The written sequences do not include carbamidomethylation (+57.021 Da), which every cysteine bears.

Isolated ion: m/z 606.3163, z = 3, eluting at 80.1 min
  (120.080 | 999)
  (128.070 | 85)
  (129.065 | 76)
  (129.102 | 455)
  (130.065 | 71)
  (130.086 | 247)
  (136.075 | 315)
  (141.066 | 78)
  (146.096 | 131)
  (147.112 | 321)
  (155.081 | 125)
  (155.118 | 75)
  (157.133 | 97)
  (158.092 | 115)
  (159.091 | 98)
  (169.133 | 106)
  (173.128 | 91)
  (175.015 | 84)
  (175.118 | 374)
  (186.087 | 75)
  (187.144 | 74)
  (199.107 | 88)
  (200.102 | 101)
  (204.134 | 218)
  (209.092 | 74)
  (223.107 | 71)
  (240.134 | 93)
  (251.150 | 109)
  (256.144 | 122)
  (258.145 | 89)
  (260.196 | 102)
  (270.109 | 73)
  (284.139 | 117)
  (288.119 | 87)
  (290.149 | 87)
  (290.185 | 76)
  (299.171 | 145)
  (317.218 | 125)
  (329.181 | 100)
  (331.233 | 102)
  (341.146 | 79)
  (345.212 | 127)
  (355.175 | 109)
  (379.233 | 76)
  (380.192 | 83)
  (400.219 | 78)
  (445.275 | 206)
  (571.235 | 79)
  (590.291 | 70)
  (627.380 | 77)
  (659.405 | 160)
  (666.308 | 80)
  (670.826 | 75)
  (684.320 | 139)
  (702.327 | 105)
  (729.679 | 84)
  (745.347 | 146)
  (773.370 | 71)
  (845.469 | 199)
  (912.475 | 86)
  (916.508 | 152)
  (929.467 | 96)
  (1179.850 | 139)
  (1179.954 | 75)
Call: EKEDSLAQAGETINALK (high, 99%)
Mods: none; Formula: C76H129N21O30; Theoretical neutral mass: 1815.9214 Da; Precursor mass error: +3.1 ppm; Intensity explained: 35%; Backbone bonds with an ion: 10 of 16
Peak identities:
- 129.102: y1-H2O
- 130.086: y1-NH3
- 147.112: y1
- 240.134: b2-H2O
- 258.145: b2
- 260.196: y2
- 270.109: internal GET-H2O
- 288.119: internal GET
- 299.171: internal INA
- 329.181: internal TIN
- 331.233: y3
- 400.219: internal SLAQ
- 445.275: y4
- 571.235: b5-H2O
- 659.405: y6
- 684.320: b6-H2O
- 702.327: b6
- 773.370: b7
- 845.469: y8
- 916.508: y9

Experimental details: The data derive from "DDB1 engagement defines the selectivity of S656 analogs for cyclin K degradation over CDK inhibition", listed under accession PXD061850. The sample under study is from Homo sapiens. Recorded for this sample: strain: OCI-AML5; material: cells. Protease: trypsin. Instrument: Q Exactive HF (fragmentation by HCD).